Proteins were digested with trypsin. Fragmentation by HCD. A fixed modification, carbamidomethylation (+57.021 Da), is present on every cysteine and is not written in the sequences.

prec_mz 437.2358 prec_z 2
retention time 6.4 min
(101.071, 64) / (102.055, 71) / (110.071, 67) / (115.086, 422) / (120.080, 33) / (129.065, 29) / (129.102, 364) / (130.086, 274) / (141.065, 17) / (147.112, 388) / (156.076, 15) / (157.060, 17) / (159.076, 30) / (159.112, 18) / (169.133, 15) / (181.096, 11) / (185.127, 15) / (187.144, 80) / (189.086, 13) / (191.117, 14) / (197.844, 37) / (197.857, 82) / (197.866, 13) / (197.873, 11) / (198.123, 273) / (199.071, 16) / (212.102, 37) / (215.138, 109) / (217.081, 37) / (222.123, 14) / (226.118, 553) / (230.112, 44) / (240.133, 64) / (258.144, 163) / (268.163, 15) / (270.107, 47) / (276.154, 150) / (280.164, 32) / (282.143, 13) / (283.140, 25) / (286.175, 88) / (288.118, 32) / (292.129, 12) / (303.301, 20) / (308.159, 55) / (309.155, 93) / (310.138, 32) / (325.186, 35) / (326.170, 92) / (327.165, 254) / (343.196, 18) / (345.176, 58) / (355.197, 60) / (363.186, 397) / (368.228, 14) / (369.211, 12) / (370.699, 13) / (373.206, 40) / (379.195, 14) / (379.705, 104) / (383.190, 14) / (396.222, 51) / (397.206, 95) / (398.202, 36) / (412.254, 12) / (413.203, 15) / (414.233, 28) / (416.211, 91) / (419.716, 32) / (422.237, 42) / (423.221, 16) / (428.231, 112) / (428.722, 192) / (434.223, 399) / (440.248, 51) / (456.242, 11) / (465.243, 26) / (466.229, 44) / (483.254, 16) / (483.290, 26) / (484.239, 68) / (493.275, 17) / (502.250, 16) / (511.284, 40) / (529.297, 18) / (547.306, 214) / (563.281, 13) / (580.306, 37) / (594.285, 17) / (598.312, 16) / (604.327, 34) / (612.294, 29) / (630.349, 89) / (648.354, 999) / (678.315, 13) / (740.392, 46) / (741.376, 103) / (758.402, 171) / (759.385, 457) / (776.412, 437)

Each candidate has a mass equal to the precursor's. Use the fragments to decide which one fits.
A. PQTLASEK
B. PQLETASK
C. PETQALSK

Choose A, PQTLASEK.

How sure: confident, 99%
Interpreted peaks: {"648.354": "y6", "226.118": "b2", "759.385": "y7-NH3", "776.412": "y7", "434.223": "y4", "363.186": "y3", "147.112": "y1", "129.102": "y1-H2O", "130.086": "y1-NH3", "198.123": "a2", "327.165": "b3", "547.306": "y5", "428.722": "p-NH3 2+", "758.402": "y7-H2O", "258.144": "y2-H2O", "276.154": "y2", "428.231": "p-H2O 2+", "215.138": "int(TL)", "379.705": "y7-H2O 2+", "309.155": "b3-H2O", "416.211": "y4-H2O", "630.349": "y6-H2O", "286.175": "int(TLA)", "187.144": "int(TL-CO)", "102.055": "imm E", "101.071": "imm Q", "345.176": "y3-H2O", "440.248": "b4", "270.107": "int(ASE-H2O)", "230.112": "int(QT)", "422.237": "b4-H2O", "511.284": "b5", "373.206": "int(TLAS)", "212.102": "int(QT-H2O)", "580.306": "b6-H2O", "217.081": "int(SE)", "325.186": "int(QTL-H2O)", "288.118": "int(ASE)", "310.138": "b3-NH3", "159.076": "int(AS)", "414.233": "int(QTLA)", "483.290": "a5", "343.196": "int(QTL)", "529.297": "y5-H2O", "141.065": "int(AS-H2O)", "493.275": "b5-H2O", "598.312": "b6", "423.221": "b4-NH3", "199.071": "int(SE-H2O)", "268.163": "int(TLA-H2O)", "185.127": "int(LA)", "189.086": "int(SE-CO)", "412.254": "a4"}